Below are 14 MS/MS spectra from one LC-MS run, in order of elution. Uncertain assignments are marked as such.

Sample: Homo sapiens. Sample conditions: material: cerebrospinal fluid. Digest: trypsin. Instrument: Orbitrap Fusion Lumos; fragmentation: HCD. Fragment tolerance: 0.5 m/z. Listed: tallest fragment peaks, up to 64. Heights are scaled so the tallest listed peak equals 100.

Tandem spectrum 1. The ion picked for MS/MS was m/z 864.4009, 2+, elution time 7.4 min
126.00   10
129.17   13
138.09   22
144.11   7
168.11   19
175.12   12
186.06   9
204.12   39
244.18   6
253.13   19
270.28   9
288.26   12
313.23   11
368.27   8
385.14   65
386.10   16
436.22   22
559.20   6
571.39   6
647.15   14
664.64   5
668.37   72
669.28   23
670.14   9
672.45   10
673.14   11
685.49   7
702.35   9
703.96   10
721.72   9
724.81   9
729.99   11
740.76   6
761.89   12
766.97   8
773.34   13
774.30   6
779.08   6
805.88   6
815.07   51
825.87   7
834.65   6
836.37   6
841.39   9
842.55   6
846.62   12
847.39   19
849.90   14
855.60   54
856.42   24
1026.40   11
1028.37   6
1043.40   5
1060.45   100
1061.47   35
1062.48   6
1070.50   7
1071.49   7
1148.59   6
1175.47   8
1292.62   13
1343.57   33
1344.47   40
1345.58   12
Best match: LRDPADASEAHESSSR (99%)
Precursor error: +0.1 ppm | Precursor neutral mass: 1726.787 Da | Termini: one end was not made by the enzyme
Assigned peaks: 175.12 y1; 244.18 y2-H2O; 253.13 b2-NH3; 270.28 b2; 368.27 b3-NH3; 385.14 b3; 386.10 b3+i; 436.22 y4; 668.37 b6; 669.28 b6+i; 672.45 y13^2; 702.35 y6; 729.99 y14^2; 773.34 y7; 774.30 y7+i; 855.60 prec-H2O^2; 1026.40 b10; 1043.40 y10-NH3; 1060.45 y10; 1061.47 y10+i; 1175.47 y11; 1292.62 b12; 1343.57 y13

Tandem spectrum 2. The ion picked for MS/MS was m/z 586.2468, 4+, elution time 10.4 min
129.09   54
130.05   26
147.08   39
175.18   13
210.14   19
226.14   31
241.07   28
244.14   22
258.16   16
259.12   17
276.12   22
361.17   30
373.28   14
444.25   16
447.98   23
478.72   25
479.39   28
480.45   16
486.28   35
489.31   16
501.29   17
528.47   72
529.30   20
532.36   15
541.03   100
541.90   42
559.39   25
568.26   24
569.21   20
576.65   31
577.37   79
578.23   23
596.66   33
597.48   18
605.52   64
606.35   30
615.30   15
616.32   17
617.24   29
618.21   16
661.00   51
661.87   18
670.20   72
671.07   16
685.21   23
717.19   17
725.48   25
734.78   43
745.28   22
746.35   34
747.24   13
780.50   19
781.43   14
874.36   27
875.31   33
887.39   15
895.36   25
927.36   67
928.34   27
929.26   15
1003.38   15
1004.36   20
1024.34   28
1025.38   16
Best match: SQREDEEEEEGENYQ[+0.9840]KGER (60%); alternatively SQREDEEEEEGEN[+0.9840]YQKGER (35%)
The peaks do not settle the modification site.
Precursor neutral mass: 2340.958 Da
Assigned peaks under the best match: 175.18 y1; 361.17 y3; 373.28 b6^2; 489.31 y4; 501.29 b4; 541.03 y9^2; 576.65 y14^3; 605.52 y10^2; 616.32 b5; 670.20 y11^2; 734.78 y12^2; 745.28 b6; 874.36 b7; 895.36 y7; 927.36 b15^2; 1003.38 b8; 1024.34 y8; 1025.38 y8+i

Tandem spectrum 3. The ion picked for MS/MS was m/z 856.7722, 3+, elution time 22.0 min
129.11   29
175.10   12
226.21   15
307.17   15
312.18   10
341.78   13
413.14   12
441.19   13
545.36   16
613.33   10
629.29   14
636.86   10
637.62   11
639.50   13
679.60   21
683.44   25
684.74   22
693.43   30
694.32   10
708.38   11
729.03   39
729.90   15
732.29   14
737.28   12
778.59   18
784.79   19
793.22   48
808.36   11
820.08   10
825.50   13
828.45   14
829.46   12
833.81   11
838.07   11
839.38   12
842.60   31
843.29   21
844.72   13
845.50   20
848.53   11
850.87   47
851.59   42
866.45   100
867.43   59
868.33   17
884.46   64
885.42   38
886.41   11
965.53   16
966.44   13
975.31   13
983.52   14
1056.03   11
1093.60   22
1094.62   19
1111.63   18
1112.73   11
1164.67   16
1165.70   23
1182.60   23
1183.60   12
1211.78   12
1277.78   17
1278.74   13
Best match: no peptide assigned
Precursor neutral mass: 2567.295 Da

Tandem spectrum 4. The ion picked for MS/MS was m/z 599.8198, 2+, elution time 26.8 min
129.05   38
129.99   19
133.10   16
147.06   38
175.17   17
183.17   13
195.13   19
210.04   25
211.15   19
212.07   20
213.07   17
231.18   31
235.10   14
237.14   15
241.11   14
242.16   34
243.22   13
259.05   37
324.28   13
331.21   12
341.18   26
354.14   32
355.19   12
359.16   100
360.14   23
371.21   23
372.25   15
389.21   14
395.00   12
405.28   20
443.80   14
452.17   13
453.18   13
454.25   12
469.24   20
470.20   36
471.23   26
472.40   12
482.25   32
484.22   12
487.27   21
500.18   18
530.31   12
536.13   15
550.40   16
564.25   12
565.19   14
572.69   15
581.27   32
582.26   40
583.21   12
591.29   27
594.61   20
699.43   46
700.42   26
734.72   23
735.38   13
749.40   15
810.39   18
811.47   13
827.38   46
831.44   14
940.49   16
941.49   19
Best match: EELQVIQPDK (99%)
Precursor error: +0.8 ppm | Precursor neutral mass: 1197.625 Da | Termini: one end was not made by the enzyme
Assigned peaks: 129.05 y1-H2O; 147.06 y1; 231.18 a2; 241.11 b2-H2O; 259.05 b2; 341.18 y3-H2O or y6-H2O^2; 354.14 b3-H2O; 359.16 y3; 360.14 y3+i; 469.24 y4-H2O; 482.25 b4-H2O; 487.27 y4; 500.18 b4; 581.27 b5-H2O; 582.26 b5-NH3 or y5-H2O; 699.43 y6; 700.42 y6+i; 810.39 y7-NH3; 827.38 y7; 940.49 y8

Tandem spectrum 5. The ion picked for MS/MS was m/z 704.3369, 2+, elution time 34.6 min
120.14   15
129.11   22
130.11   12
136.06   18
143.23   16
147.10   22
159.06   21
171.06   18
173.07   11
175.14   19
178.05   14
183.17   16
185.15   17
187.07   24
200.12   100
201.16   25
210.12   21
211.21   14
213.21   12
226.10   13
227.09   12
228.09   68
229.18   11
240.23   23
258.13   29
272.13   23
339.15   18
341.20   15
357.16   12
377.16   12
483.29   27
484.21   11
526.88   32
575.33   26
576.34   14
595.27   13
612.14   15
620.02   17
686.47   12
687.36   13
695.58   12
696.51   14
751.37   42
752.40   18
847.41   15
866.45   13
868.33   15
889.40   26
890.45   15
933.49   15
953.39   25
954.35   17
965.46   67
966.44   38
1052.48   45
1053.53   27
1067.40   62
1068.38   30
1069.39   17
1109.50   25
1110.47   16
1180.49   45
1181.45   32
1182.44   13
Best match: NIINSDGGPYVCR (99%)
Precursor error: -1.4 ppm | Precursor neutral mass: 1406.659 Da
Assigned peaks: 136.06 immonium Y; 175.14 y1; 200.12 a2; 210.12 b2-H2O; 228.09 b2; 341.20 b3; 377.16 y3; 695.58 prec-H2O^2; 751.37 y7; 752.40 y7+i; 866.45 y8; 868.33 b9; 953.39 y9; 954.35 y9+i; 1067.40 y10; 1068.38 y10+i; 1180.49 y11; 1181.45 y11+i

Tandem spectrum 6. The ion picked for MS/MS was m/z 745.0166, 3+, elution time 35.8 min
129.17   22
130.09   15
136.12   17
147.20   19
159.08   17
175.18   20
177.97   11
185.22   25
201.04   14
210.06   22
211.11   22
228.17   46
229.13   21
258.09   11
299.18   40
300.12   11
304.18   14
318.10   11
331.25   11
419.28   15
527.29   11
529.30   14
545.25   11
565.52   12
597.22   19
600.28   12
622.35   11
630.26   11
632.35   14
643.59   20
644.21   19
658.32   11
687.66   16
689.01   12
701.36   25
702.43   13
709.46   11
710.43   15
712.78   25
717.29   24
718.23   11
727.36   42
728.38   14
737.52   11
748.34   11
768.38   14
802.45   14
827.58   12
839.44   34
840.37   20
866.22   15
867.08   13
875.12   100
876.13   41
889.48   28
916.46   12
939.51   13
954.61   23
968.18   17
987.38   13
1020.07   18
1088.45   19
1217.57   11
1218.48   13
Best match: VQAWPGYTLETANTQC[+57.0215]HEK (99%)
Precursor error: +0.4 ppm | Precursor neutral mass: 2232.028 Da | Termini: one end was not made by the enzyme
Assigned peaks: 129.17 y1-H2O; 136.12 immonium Y; 147.20 y1; 159.08 immonium W; 211.11 b2-NH3; 228.17 b2; 299.18 b3; 622.35 b6-NH3; 701.36 y5; 702.43 y5+i; 802.45 b7 or y6; 875.12 y15^2; 916.46 y7; 968.18 y16^2; 987.38 y8; 1088.45 y9; 1217.57 y10

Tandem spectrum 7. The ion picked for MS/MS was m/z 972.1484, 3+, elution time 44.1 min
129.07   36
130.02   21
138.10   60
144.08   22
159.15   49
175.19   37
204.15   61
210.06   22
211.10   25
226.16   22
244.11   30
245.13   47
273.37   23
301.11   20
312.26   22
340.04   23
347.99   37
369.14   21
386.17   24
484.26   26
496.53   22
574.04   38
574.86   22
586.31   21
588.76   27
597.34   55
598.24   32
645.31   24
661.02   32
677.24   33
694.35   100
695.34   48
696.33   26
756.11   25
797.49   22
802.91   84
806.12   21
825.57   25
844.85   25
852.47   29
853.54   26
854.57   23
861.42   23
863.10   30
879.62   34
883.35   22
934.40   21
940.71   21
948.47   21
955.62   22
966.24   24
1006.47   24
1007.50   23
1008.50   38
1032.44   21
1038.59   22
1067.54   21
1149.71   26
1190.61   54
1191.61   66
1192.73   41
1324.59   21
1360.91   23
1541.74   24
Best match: AN[+0.9840]GNPKPTVQWMVNGEPLQSAPPNPNR (35%); alternatively ANGNPKPTVQWMVN[+0.9840]GEPLQSAPPNPNR (25%); alternatively ANGNPKPTVQWMVNGEPLQ[+0.9840]SAPPNPNR (10%); alternatively ANGNPKPTVQWMVNGEPLQSAPPN[+0.9840]PNR (5%); alternatively anything else (25%)
The peaks do not settle the modification site.
Precursor neutral mass: 2913.423 Da
Assigned peaks under the best match: 159.15 immonium W; 175.19 y1; 226.16 b3-H2O; 244.11 b3; 340.04 b4-H2O; 347.99 y6^2; 369.14 y3-NH3; 386.17 y3; 597.34 y5; 694.35 y6; 695.34 y6+i; 852.47 y8; 861.42 y16^2; 863.10 b16^2; 948.47 y26^3; 966.24 prec-H2O^3; 1008.50 b10; 1032.44 b19^2; 1067.54 y19^2; 1190.61 y11

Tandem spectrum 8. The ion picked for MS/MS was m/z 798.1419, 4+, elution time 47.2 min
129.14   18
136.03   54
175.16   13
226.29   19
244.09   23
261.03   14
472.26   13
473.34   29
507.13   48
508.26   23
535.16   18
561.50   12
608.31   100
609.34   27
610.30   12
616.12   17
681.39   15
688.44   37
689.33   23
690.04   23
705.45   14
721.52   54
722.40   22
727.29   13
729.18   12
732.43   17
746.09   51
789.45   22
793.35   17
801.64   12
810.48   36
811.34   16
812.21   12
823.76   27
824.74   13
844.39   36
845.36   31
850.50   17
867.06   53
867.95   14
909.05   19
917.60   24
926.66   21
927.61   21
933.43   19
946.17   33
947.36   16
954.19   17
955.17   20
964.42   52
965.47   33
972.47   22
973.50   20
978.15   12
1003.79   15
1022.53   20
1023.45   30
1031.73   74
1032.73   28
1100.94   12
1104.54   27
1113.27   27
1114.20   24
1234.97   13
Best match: RPSC[+57.0215]DIDKPPPNIELTGNGYNELTGQFR isolated at M+1 (80%); alternatively RPSC[+57.0215]DIDKPPPNIELTGN[+0.9840]GYNELTGQFR (5%)
Precursor neutral mass: 3188.538 Da (M+1 peak)
Assigned peaks under the best match: 129.14 a1; 136.03 immonium Y; 175.16 y1; 507.13 y4; 608.31 y5; 609.34 y5+i; 616.12 b5; 688.44 b19^3; 721.52 y6; 722.40 y6+i; 729.18 b6 or y13^2; 746.09 b13^2; 810.48 b14^2; 844.39 b7; 850.50 y7; 867.06 b15^2; 917.60 b16^2; 946.17 b17^2; 964.42 y8; 965.47 y8+i; 972.47 b8; 1022.53 b19-H2O^2; 1031.73 b19^2; 1113.27 b20^2; 1234.97 b22^2

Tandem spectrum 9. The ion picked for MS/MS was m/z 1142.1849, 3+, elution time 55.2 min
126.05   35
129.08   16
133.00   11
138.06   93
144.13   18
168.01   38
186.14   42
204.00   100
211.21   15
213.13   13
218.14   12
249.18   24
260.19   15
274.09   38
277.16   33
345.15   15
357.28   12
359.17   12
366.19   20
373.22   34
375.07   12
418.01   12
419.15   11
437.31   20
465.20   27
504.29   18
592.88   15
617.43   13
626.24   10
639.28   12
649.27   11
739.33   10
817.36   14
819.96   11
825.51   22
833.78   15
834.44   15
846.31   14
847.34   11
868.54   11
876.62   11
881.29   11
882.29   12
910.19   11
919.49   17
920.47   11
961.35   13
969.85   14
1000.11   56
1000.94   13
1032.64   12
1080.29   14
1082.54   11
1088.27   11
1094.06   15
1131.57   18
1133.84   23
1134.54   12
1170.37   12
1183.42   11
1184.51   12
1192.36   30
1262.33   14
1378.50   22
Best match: IYMTC[+57.0215]PDC[+57.0215]PSSIPTDSSN[+0.9840]HQVLEAATESLAK isolated at M+1 (65%); alternatively IYMTC[+57.0215]PDC[+57.0215]PSSIPTDSSNHQ[+0.9840]VLEAATESLAK isolated at M+1 (25%)
Precursor neutral mass: 3423.533 Da (M+1 peak)
Assigned peaks under the best match: 129.08 y1-H2O; 218.14 y2; 249.18 a2; 274.09 y5^2; 277.16 b2; 881.29 b7; 919.49 y9; 920.47 y9+i; 1000.11 y19^2; 1032.64 y10; 1131.57 y11; 1192.36 y23^2; 1378.50 y26^2

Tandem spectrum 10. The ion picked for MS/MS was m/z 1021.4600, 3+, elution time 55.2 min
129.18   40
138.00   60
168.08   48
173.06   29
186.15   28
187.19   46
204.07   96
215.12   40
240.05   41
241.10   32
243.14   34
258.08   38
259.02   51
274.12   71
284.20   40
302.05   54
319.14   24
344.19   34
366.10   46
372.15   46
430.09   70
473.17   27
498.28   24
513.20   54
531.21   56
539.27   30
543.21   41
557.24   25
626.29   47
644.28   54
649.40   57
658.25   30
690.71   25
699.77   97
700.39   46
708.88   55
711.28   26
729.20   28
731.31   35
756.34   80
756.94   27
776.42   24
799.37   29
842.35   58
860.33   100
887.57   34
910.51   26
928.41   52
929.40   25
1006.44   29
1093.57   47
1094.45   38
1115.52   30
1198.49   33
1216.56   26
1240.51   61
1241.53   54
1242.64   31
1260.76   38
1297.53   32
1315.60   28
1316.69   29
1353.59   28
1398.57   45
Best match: DGEQIEQEEDDEKYIFSDDSSQLTIK isolated at M+1 (90%)
Precursor neutral mass: 3061.358 Da (M+1 peak)
Assigned peaks: 173.06 b2; 274.12 a3; 302.05 b3; 430.09 b4; 543.21 b5; 776.42 y7; 887.57 y15^2; 1006.44 y9; 1093.57 y10; 1094.45 y10+i; 1240.51 y11; 1241.53 y11+i; 1316.69 y22^2; 1353.59 y12

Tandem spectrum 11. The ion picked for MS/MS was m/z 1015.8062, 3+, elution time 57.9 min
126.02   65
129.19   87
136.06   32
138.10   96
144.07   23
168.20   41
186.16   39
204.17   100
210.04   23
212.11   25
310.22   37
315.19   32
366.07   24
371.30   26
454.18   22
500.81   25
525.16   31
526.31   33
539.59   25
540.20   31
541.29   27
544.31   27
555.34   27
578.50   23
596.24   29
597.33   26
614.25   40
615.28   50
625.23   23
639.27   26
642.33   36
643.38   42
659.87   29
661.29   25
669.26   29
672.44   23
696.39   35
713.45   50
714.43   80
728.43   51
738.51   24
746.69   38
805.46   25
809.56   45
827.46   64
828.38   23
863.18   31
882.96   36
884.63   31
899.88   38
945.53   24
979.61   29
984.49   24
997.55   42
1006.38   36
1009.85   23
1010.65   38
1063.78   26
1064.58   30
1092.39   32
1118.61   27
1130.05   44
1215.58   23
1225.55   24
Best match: KELSSFIDKGQELCADYSENTFTEYK (90%)
Precursor error: +0.2 ppm | Precursor neutral mass: 3044.397 Da
Assigned peaks: 129.19 y1-H2O; 136.06 immonium Y; 186.16 b3^2; 310.22 y2; 371.30 b3; 540.20 y4; 643.38 b17^3; 669.26 y5-H2O; 672.44 b18^3; 738.51 b13^2; 805.46 b7; 882.96 b16^2; 1009.85 prec-H2O^3; 1063.78 y18^2 or b19-H2O^2; 1118.61 y9; 1215.58 b11-H2O

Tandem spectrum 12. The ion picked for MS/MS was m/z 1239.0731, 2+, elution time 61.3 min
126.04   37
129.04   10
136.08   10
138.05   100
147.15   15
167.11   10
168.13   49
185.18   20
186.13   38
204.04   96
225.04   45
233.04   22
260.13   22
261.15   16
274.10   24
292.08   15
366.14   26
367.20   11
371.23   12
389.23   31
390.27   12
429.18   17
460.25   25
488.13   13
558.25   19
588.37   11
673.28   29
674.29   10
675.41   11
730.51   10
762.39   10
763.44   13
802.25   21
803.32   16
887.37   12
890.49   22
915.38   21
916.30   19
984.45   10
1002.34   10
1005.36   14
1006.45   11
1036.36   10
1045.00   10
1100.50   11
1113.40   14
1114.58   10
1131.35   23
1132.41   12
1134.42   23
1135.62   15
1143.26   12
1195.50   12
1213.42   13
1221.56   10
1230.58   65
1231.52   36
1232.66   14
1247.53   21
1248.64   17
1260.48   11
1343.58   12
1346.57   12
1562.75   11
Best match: HSGFEDELSEVLEN[+0.9840]QSSQAELK (85%); alternatively HSGFEDELSEVLENQ[+0.9840]SSQAELK (10%)
The peaks do not settle the modification site.
Precursor error: +3.0 ppm | Precursor neutral mass: 2476.132 Da
Assigned peaks under the best match: 129.04 y1-H2O; 147.15 y1; 225.04 b2; 260.13 y2; 371.23 y3-H2O; 389.23 y3; 429.18 b4; 460.25 y4; 558.25 b5; 588.37 y5; 673.28 b6; 674.29 b6+i; 675.41 y6; 762.39 y7; 802.25 b7; 887.37 a8; 890.49 y8; 915.38 b8; 984.45 b9-H2O; 1002.34 b9; 1005.36 y9; 1006.45 y9+i; 1045.00 b19^2; 1113.40 b10-H2O; 1114.58 b10-H2O+i; 1131.35 b10; 1132.41 b10+i; 1134.42 y10; 1135.62 y10+i; 1247.53 y11; 1248.64 y11+i; 1343.58 b12; 1346.57 y12; 1562.75 y14

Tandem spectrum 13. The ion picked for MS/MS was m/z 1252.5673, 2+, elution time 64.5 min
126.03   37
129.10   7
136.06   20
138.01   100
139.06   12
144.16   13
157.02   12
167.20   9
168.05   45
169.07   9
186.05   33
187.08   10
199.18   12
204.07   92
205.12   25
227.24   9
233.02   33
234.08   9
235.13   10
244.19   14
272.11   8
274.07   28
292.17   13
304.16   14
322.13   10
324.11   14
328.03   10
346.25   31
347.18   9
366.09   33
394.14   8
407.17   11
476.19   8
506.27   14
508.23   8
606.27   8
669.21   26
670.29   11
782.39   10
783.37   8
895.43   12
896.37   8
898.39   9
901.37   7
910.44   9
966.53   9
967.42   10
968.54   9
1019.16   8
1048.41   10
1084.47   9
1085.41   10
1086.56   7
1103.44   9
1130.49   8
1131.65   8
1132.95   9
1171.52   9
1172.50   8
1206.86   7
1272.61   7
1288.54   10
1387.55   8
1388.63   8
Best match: SPHWGSTYSVSVVETDYDQYAL (60%); alternatively anything else (40%)
Precursor neutral mass: 2503.120 Da
Assigned peaks: 136.06 immonium Y; 157.02 a2; 167.20 b2-H2O; 304.16 b3-H2O; 322.13 b3; 366.09 y3; 476.19 y4-H2O; 508.23 b4; 898.39 b8-H2O; 1084.47 b10-H2O; 1171.52 b11-H2O; 1172.50 b11-H2O+i; 1288.54 b12; 1387.55 b13; 1388.63 b13+i

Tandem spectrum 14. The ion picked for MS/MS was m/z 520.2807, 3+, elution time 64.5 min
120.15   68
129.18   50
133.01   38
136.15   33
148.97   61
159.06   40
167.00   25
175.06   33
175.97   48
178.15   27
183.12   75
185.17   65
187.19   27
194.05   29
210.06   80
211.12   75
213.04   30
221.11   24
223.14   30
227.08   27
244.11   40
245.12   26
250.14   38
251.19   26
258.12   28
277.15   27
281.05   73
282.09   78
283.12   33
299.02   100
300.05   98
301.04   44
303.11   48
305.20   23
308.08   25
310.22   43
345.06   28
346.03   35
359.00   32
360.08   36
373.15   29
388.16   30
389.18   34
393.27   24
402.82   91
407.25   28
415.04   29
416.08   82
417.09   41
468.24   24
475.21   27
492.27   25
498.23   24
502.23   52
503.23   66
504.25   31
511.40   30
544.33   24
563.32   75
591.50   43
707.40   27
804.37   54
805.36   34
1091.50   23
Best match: SGIPIVTSPYQIHF (90%)
Precursor error: +0.7 ppm | Precursor neutral mass: 1557.820 Da | Termini: one end was not made by the enzyme
Assigned peaks: 120.15 immonium F; 136.15 immonium Y; 178.15 b4^2; 258.12 b3; 303.11 y2; 416.08 y3; 468.24 b5; 544.33 y4; 707.40 y5; 804.37 y6; 805.36 y6+i; 1091.50 y9